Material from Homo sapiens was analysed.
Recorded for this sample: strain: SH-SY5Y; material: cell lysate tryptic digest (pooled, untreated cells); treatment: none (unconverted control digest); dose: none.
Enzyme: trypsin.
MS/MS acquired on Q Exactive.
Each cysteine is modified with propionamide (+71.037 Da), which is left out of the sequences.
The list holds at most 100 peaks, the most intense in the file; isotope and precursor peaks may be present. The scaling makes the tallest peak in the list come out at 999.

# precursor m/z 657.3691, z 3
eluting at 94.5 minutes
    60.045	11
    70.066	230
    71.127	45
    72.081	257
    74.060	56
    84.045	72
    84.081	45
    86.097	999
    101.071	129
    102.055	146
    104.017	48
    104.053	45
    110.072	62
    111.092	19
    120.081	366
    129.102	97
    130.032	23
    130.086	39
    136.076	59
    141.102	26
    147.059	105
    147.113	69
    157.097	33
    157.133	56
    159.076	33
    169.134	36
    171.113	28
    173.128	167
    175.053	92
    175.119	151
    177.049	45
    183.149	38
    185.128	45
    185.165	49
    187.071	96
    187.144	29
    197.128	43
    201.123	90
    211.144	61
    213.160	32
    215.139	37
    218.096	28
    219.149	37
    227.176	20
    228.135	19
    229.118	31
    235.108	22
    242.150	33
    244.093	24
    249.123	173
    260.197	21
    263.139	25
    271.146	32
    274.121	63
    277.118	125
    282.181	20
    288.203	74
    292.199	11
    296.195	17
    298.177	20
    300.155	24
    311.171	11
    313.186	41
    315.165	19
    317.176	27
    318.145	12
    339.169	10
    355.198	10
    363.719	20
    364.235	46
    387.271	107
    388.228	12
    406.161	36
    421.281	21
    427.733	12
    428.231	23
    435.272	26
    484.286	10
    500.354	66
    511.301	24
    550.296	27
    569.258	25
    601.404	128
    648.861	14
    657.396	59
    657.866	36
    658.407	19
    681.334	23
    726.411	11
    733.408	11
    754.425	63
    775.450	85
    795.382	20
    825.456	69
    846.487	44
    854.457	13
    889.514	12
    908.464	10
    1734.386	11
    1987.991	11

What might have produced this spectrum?
#1 LIHFSGVALGEACTIVLR [99%]

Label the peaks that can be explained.
  175.119 y1
  288.203 y2
  387.271 y3
  500.354 y4
  601.404 y5
  775.450 y6
  388.228 y6++
  846.487 y7
  227.176 b2
  364.235 b3
  511.301 b4
  754.425 b7
  825.456 b8
  292.199 y5-H2O++
  129.102 internal GV-CO
  157.097 internal GV
  157.133 internal AL-CO
  159.076 internal GE-CO
  171.113 internal VA
  185.128 internal AL
  185.165 internal IV-CO
  187.071 internal GE
  187.144 internal TI-CO
  197.128 internal TI-H2O
  213.160 internal IV
  215.139 internal TI
  228.135 internal GVA
  235.108 internal FS
  242.150 internal ALG
  300.155 internal LGE
  315.165 internal SGVA
  60.045 imm S
  72.081 imm V
  74.060 imm T
  84.045 imm E-H2O
  86.097 imm L/I
  102.055 imm E
  110.072 imm H
  120.081 imm F

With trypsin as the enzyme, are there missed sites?
No missed sites.